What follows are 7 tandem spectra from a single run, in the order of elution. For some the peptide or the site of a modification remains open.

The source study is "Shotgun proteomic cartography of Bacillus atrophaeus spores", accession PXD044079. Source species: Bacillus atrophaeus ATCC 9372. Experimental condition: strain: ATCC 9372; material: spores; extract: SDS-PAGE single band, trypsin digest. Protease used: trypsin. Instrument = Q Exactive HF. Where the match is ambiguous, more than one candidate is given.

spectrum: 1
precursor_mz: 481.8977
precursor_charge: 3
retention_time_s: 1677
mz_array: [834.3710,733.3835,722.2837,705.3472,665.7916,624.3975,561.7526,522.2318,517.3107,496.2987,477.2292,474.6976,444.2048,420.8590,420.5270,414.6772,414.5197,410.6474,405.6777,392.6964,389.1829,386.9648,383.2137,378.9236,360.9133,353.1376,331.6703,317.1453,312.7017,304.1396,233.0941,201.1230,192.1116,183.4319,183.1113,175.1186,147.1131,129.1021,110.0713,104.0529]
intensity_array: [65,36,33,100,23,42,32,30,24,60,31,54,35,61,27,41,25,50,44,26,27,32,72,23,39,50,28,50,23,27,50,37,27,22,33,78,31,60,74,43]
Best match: LAHMVDDKLHAR, carrying a calcium ion in place of two protons (+37.947 Da) at an undetermined site (prob. 90%)
Fragment annotation:
104.05 → imm M
110.07 → imm H
175.12 → y(1)
192.11 → y(3)++
312.70 → y(5)++
383.21 → y(3)
389.18 → y(6)++
410.65 → b(7)++
420.53 → y(10)+++
444.20 → y(11)+++
474.70 → b(8)++
496.30 → y(4)
522.23 → b(9)-H2O++
561.75 → y(9)++
624.40 → y(5)
665.79 → y(11)++

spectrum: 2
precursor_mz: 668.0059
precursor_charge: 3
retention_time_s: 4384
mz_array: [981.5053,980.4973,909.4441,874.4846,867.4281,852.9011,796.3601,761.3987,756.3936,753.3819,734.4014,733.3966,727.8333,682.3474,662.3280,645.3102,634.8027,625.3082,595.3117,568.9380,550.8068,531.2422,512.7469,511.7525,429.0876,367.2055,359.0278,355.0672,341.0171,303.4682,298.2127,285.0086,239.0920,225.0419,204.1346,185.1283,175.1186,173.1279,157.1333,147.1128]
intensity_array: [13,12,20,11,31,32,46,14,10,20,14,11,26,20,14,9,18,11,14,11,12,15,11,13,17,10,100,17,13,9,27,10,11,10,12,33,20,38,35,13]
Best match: ALILHADHELNASTFTAR and a sodium ion in place of a proton (+21.982 Da), position not fixed by the fragments (prob. 90%)
Fragment annotation:
157.13 → a(2)
175.12 → y(1)
185.13 → b(2)
298.21 → b(3)
511.75 → b(9)++
568.94 → y(15)+++
595.31 → y(5)
625.31 → b(11)++
662.33 → parent-NH3+++
682.35 → y(6)
727.83 → y(13)++
753.38 → y(7)
756.39 → b(7)
796.36 → y(14)++
852.90 → y(15)++
867.43 → y(8)
909.44 → y(16)++
980.50 → y(9)
981.51 → y(9) 13C

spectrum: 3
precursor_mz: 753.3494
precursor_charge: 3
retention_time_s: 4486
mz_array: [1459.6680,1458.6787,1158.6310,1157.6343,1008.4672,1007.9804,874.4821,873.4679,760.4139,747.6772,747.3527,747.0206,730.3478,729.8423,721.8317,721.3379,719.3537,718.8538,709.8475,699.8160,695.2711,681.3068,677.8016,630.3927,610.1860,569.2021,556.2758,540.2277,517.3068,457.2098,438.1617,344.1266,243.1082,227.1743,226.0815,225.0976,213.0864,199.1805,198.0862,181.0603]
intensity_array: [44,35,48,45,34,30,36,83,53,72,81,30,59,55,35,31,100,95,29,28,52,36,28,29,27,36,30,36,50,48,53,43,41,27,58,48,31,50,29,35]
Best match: QNPDMLVPPETDHGTVENLK plus an aluminium ion in place of three protons (+23.958 Da), site not determined (prob. 40%)
Fragment annotation:
225.10 → b(2)-H2O
226.08 → b(2)-NH3
243.11 → b(2)
540.23 → int(PPETD)
610.19 → b(5)
709.85 → y(13)-H2O++
718.85 → y(13)++
719.35 → y(13)++ 13C
747.68 → parent-NH3+++
760.41 → y(7)
1008.47 → y(18)++

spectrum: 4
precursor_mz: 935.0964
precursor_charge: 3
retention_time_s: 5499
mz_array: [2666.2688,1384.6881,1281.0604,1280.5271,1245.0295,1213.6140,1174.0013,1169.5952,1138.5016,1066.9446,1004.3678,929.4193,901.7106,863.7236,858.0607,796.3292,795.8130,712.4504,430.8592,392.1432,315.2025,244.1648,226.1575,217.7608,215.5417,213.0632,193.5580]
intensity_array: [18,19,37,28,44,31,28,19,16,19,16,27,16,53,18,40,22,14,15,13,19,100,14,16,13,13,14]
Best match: VDIGEGQNPHVNYEPSIMGGLNEAPK with a calcium ion in place of two protons (+37.947 Da) (unlocalised) (prob. 40%)
Fragment annotation:
244.16 → y(2)
315.20 → y(3)
795.81 → b(14)++
929.42 → parent-NH3+++
1066.94 → b(20)++
1213.61 → y(12)
1245.03 → b(23)++
1280.53 → b(12)-H2O

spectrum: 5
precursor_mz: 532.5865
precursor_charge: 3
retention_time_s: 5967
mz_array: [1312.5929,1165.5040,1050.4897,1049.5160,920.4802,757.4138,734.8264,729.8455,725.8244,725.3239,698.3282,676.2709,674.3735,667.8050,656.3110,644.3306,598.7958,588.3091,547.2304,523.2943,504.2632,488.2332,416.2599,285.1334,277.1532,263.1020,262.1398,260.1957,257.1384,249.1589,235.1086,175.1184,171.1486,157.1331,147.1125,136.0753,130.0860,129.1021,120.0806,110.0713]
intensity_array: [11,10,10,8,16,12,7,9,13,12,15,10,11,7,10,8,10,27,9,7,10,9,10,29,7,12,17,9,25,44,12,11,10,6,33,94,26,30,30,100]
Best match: HFDFEYLRPEDK (prob. 99%)
Fragment annotation:
110.07 → imm H
120.08 → imm F
129.10 → y(1)-H2O
130.09 → y(1)-NH3
136.08 → imm Y
147.11 → y(1)
235.11 → int(FD-CO)
249.16 → int(YL-CO)
257.14 → a(2)
262.14 → y(2)
263.10 → int(FD)
277.15 → int(YL)
285.13 → b(2)
488.23 → y(4)
547.23 → b(4)
598.80 → y(9)++
644.33 → y(5)
656.31 → y(10)++
667.81 → b(10)++
676.27 → b(5)
725.32 → b(11)++
725.82 → b(11)++ 13C
729.85 → y(11)++
757.41 → y(6)
920.48 → y(7)
1049.52 → y(8)

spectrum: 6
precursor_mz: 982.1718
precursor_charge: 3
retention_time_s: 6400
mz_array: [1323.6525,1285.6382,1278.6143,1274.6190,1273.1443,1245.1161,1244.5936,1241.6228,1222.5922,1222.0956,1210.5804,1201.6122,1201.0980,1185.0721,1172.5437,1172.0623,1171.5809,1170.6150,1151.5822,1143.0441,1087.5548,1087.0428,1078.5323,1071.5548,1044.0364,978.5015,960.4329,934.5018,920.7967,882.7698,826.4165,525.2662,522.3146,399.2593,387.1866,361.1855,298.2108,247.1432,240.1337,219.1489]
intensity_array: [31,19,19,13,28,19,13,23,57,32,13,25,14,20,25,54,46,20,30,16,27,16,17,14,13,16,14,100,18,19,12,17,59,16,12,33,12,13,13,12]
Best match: IAITGSVESMEDAKLLDVHPAGAISFSGK selected as M+1 (prob. 90%)
Fragment annotation:
298.21 → b(3)
399.26 → b(4)
525.27 → y(5)
882.77 → y(26)+++
934.50 → y(10)
1071.55 → y(11)
1078.53 → y(21)-NH3++
1087.04 → y(21)++
1143.04 → y(22)-NH3++
1151.58 → y(22)++
1170.62 → y(12)
1201.10 → y(23)++
1201.61 → b(24)-NH3++
1245.12 → b(25)-NH3++
1273.14 → y(25)++
1285.64 → y(13)
1323.65 → y(26)++

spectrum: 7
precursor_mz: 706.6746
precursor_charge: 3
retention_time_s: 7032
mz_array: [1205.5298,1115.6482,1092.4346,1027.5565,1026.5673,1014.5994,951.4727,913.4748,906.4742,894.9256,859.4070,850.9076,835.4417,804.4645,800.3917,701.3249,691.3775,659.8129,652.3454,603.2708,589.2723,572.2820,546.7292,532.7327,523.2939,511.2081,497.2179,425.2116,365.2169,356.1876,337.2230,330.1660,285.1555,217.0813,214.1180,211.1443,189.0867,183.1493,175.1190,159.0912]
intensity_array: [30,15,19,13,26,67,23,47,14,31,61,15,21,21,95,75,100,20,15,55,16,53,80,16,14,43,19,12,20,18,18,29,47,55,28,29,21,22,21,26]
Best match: SELAPEINEALIVEFYSR with a calcium ion in place of two protons (+37.947 Da) (unlocalised) (prob. 90%)
Fragment annotation:
175.12 → y(1)
189.09 → a(2)
217.08 → b(2)
330.17 → b(3)
425.21 → y(3)
572.28 → y(4)
701.32 → y(5)
800.39 → y(6)
859.41 → y(14)++
894.93 → y(15)++
913.47 → y(7)
951.47 → y(16)++
1026.57 → y(8)
1092.43 → b(10)
1205.53 → b(11)